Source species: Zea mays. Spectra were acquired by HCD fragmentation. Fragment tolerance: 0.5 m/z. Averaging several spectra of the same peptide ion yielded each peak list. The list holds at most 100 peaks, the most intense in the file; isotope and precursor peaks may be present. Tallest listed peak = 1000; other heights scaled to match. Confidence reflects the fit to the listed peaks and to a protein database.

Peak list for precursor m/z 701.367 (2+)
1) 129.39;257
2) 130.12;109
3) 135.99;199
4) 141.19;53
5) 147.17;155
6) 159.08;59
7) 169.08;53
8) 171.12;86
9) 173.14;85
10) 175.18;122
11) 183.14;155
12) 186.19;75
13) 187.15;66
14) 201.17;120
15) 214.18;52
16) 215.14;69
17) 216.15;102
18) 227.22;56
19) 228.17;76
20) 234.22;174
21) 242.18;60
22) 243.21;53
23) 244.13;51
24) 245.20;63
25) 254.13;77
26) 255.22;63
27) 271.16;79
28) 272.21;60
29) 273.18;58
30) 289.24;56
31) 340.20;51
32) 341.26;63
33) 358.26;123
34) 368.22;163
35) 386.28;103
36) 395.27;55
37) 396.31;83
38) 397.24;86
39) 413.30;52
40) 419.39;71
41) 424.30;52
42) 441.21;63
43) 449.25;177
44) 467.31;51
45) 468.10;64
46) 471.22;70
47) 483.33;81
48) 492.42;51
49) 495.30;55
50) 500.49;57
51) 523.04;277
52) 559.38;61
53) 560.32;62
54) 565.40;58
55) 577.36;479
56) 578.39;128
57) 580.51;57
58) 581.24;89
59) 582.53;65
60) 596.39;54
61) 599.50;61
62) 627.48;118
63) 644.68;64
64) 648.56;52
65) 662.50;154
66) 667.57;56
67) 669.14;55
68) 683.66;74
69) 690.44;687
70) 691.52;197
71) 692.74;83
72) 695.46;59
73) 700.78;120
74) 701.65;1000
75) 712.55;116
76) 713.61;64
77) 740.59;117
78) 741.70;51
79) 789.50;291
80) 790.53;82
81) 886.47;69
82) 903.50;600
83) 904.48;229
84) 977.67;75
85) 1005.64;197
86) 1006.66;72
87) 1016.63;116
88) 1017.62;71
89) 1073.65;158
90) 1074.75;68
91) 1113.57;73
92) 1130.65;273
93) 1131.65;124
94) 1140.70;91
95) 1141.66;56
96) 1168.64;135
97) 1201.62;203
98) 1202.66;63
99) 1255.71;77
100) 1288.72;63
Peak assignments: 690.44 (y5); 903.50 (y7); 577.36 (y4); 789.50 (y6); 1130.65 (y10); 904.48 (y7 isotope); 1201.62 (y11); 691.52 (y5 isotope); 449.25 (y3); 368.22 (b5-18); 1073.65 (y9); 183.14 (b2-18); 578.39 (y4 isotope); 1131.65 (y10 isotope); 358.26 (a5); 175.18 (y1); 201.17 (b2); 1016.63 (y8); 712.55 (b8); 386.28 (b5); 173.14 (a2); 790.53 (y6 isotope); 254.13 (b3-18); 1017.62 (y8 isotope); 886.47 (y7-17); 1074.75 (y9 isotope); 713.61 (b8 isotope); 1288.72 (y12); 1202.66 (y11 isotope); 560.32 (y4-17); 695.46 (b8-17); 289.24 (y2); 395.27 (y6(2+)); 596.39 (b7-17)
Sequence: LSAGGLNVIQC(+57.02)NR, confident
PTMs: carbamidomethylation on C11